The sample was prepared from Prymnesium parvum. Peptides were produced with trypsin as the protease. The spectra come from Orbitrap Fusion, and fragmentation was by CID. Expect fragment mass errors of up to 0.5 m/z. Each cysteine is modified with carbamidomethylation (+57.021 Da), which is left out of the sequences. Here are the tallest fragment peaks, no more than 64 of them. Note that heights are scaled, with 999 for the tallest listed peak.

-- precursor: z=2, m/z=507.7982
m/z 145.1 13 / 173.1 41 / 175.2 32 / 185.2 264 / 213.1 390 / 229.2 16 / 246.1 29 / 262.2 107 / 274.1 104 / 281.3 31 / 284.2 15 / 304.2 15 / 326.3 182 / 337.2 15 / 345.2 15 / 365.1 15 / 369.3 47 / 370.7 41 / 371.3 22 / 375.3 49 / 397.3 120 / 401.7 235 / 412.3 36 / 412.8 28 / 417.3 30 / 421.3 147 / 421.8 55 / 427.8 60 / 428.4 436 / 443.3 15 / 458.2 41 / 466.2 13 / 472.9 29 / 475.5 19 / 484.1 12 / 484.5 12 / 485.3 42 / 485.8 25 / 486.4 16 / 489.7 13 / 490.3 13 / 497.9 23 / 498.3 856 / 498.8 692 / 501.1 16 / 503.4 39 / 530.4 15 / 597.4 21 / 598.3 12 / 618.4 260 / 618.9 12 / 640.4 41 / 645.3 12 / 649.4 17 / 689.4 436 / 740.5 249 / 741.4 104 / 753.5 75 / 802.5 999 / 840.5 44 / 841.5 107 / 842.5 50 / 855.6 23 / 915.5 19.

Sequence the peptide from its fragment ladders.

The precursor ion at m/z 507.7982 carries charge 2+, so its neutral mass is 1013.582 Da.

y-ion series, C-terminus onward, starting at 19.018 (water plus a proton):
y1 175.2: +156.2 = R
y2 262.2: +87.0 = S
y3 375.3: +113.1 = L/I
y4 503.4: +128.1 = K/Q
y5 618.4: +115.0 = D
y6 689.4: +71.0 = A
y7 802.5: +113.1 = L/I
Final y -> MH+: 212.1 = possibly D + P, or L/I + V

In the b series, reading runs from the N-terminus and begins at a proton (1.007):
b2 213.1: +212.1 = possibly D + P, or L/I + V
b3 326.3: +113.2 = L/I
b4 397.3: +71.0 = A
b6 640.4: +243.1 = possibly D + K/Q, or E + N, or G + W, or R + S
b7 753.5: +113.1 = L/I
b8 840.5: +87.0 = S
Remaining mass between the last b ion and MH+ - H2O: 156.1 = R

Putting the steps together: (212.1 Da)LAD(K/Q)LSR. This is not a full sequence. I and L are not distinguished.

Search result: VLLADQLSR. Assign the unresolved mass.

Gap 212.1 -> VL (212.152)
Whole peptide: calculated 1013.587 Da, measured 1013.582.

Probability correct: 0.99
Fragment assignments: {"175.2": "y1", "262.2": "y2", "375.3": "y3", "503.4": "y4", "618.4": "y5", "689.4": "y6", "802.5": "y7", "401.7": "y7²⁺", "458.2": "y8²⁺", "213.1": "b2", "326.3": "b3", "397.3": "b4", "640.4": "b6", "753.5": "b7", "840.5": "b8", "485.3": "y4-H2O", "185.2": "a2", "369.3": "a4", "498.3": "parent-H2O²⁺"}